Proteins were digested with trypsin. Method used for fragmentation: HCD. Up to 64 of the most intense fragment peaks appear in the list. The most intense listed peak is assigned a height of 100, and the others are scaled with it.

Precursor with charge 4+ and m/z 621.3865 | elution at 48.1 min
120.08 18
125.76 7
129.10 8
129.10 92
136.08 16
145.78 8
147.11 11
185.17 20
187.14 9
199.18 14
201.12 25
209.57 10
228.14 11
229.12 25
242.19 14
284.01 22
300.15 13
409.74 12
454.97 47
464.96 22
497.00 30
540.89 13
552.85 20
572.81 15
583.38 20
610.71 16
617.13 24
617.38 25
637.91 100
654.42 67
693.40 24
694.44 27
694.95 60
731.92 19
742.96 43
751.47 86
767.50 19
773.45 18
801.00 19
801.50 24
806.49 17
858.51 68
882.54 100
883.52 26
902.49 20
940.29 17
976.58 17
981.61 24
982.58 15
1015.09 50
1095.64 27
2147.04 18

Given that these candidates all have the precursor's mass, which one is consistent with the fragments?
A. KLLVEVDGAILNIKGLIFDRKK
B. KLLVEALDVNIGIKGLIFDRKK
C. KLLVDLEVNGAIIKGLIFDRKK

Choice B, KLLVEALDVNIGIKGLIFDRKK.

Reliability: 0.99
Peak labels:
120.08	imm(F)
129.10	y1-H2O
147.11	y1
201.12	VE-CO internal
228.14	NI internal
229.12	VE internal
242.19	b2
300.15	VEA internal
552.85	y9^2
583.38	b5
617.13	p-NH3^4
617.38	p-NH3^4+i
637.91	y11^2
654.42	b6
693.40	y5
694.44	y12^2
742.96	y13-NH3^2
751.47	y13^2
767.50	b7
801.00	y14^2
806.49	y6
858.51	y15^2
882.54	b8
976.58	y8
981.61	b9
1015.09	y18^2
1095.64	b10